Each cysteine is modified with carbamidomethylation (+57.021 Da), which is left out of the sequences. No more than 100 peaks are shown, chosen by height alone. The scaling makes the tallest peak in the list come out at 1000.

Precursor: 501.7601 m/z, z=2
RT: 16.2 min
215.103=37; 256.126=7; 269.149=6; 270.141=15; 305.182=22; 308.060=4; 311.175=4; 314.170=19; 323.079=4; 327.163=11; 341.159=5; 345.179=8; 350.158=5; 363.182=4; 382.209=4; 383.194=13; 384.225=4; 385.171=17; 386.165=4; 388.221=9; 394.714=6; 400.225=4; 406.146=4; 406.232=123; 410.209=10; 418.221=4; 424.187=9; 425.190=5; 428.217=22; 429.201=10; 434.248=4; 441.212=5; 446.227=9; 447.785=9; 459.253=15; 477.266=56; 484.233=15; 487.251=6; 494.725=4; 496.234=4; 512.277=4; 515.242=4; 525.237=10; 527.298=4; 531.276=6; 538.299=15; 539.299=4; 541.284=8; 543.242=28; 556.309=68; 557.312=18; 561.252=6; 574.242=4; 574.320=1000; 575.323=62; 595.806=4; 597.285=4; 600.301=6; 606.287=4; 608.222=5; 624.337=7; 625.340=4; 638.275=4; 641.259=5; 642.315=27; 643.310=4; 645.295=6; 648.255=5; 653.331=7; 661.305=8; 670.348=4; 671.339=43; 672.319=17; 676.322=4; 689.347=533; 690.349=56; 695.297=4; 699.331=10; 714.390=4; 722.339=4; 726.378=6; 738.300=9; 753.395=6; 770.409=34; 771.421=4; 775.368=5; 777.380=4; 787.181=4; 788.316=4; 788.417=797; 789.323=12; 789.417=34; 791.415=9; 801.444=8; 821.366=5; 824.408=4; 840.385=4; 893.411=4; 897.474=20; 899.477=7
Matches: {"DVVDPATGTK": 0.99}
Molecular formula: C42H71N11O17 | Precursor mass error: +2.7 ppm | Share of listed intensity explained: 86% | Bond coverage: 6 of 9 | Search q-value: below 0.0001 | Protein match: DUF3078 domain-containing protein (SAMN05444388_101411, A0A1M5GH43) | Protein's organism: Flavobacterium johnsoniae | Precursor neutral mass: 1001.506 Da
Labelled peaks:
* 574.320 = y6
* 788.417 = y8
* 689.347 = y7
* 406.232 = y4
* 556.309 = y6-H2O
* 575.323 = y6 iso1
* 477.266 = y5
* 690.349 = y7 iso1
* 671.339 = y7-H2O
* 215.103 = b2
* 770.409 = y8-H2O
* 789.417 = y8 iso1
* 305.182 = y3
* 428.217 = int(PATGT)
* 314.170 = b3
* 557.312 = y6-H2O iso1
* 672.319 = y7-NH3
* 385.171 = int(DPAT)
* 459.253 = y5-H2O
* 383.194 = int(VDPA)
* 429.201 = b4
* 388.221 = y4-H2O
* 345.179 = y7++
* 394.714 = y8++
* 597.285 = b6

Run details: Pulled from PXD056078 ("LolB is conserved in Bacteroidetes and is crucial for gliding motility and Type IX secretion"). Derived from Flavobacterium johnsoniae. Protein cleavage by trypsin. The instrument used was timsTOF Pro.